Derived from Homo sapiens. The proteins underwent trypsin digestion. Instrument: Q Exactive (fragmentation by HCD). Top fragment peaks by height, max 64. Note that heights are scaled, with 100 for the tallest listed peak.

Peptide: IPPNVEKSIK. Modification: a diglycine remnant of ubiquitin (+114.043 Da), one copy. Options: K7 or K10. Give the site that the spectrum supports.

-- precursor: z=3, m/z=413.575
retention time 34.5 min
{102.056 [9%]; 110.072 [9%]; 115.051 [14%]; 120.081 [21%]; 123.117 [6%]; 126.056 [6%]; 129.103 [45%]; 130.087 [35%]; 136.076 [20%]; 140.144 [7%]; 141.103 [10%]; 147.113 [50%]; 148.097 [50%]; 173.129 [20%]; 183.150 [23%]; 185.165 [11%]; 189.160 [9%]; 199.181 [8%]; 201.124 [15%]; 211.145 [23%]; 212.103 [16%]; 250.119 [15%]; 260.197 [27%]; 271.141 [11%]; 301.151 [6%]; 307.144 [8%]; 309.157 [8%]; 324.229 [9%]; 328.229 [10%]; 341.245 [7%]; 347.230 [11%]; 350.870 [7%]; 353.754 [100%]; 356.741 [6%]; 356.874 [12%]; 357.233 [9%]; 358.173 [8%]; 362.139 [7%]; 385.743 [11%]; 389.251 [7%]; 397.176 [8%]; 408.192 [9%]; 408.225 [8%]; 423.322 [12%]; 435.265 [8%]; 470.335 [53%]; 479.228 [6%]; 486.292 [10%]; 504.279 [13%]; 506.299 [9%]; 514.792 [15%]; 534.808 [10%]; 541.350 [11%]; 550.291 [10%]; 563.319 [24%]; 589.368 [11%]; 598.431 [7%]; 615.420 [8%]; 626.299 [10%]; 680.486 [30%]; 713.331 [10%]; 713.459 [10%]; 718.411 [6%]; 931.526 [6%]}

Modified at K7: IPPNVEK(gg)SIK. Fits K7, not K10: y1 at 147.113, y2 at 260.197 and y3 at 347.230.

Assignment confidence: near certain, 99%
Ion assignments: 102.06: Imm-E, 129.10: y1-H2O, 130.09: y1-NH3, 147.11: y1, 183.15: a2, 211.15: b2, 260.20: y2, 309.16: int(PPN), 347.23: y3, 408.23: int(PPNV), 504.28: b5-NH3, 514.79: y8^2, 563.32: y9^2, 589.37: y4, 718.41: y5, 931.53: y7